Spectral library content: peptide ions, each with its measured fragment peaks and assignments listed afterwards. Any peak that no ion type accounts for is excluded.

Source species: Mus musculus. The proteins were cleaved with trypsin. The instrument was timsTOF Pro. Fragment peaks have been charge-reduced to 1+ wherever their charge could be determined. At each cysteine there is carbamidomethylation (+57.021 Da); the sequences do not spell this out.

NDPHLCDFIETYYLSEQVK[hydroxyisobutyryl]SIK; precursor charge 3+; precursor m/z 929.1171
347.228 [39] [y3]  561.360 [39] [y4]  621.272 [18] [b10^2]
660.428 [18] [y5]  744.316 [54] [b12-H2O^2]  788.488 [22] [y6]
891.396 [21] [b14^2]  917.531 [37] [y7]  1004.566 [72] [y8]
1117.644 [15] [y9]  1280.708 [18] [y10]  1320.131 [11] [b21^2]
1324.562 [14] [b11-H2O]  1342.571 [37] [b11]  1477.647 [15] [a12]
1505.631 [13] [b12]  1668.696 [68] [b13]  1868.817 [18] [b15]
1979.858 [18] [b16-H2O]  2125.909 [25] [b17]  2439.107 [57] [b19]
2621.209 [25] [b21-H2O]  2785.331 [100] [parent]
Reliability: fairly confident, 90%

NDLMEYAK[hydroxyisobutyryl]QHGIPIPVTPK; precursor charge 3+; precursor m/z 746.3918
474.198 [3] [b4]  541.338 [1] [y5]  575.249 [3] [a5]
586.219 [1] [b5-NH3]  593.848 [3] [y11^2]  603.244 [6] [b5]
670.035 [2] [y17^3]  751.468 [16] [y7]  766.307 [3] [b6]
921.580 [2] [y9]  1400.823 [6] [y12]  1458.703 [7] [a12]
1471.862 [12] [y13]  1486.702 [17] [b12]  1634.926 [25] [y14]
1763.972 [23] [y15]  1895.016 [39] [y16]  2008.089 [11] [y17]
2237.166 [100] [parent]
Reliability: fairly confident, 90%